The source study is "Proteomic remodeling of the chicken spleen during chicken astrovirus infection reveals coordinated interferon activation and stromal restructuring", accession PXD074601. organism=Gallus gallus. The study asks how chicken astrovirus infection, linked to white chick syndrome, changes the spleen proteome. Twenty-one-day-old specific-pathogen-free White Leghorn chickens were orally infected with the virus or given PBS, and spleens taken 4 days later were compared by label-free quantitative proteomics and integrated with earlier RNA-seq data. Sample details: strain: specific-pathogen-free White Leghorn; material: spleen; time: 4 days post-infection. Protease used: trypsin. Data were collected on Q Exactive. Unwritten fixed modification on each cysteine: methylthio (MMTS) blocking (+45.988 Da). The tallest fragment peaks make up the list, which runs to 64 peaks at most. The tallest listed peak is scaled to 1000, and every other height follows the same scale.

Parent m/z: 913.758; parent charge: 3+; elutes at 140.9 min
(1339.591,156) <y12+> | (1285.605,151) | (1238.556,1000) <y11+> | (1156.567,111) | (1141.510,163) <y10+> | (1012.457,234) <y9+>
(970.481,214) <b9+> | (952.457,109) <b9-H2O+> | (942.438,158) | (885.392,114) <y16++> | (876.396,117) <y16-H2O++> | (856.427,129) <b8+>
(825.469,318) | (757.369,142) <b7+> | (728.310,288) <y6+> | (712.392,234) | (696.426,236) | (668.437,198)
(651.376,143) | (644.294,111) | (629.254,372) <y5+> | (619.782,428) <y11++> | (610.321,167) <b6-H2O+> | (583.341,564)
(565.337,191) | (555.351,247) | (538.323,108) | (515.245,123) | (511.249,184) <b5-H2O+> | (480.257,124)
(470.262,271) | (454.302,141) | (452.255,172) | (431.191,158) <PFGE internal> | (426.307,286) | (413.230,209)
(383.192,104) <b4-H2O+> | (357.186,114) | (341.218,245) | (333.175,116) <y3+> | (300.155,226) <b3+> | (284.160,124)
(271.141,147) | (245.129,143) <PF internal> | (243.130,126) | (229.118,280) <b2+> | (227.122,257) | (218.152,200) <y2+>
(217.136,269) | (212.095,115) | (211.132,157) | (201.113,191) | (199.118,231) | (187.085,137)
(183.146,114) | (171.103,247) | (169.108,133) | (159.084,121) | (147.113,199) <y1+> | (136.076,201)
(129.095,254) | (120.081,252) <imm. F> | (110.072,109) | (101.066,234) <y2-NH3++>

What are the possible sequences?
IDATQVEVNPFGETPEGQVVCFDAK
Certainty: 0.99
Competing matches: none found

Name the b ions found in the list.
b2, b3, b7, b8 and b9.

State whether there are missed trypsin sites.
No, none.

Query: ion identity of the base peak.
m/z 1238.556 is due to y11+, that is, the last 11 residues (PEGQVVCFDAK), charge 1+.

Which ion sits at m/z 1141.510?
The ion at m/z 1141.510 is y10+, corresponding to the last 10 residues (EGQVVCFDAK), charge 1+.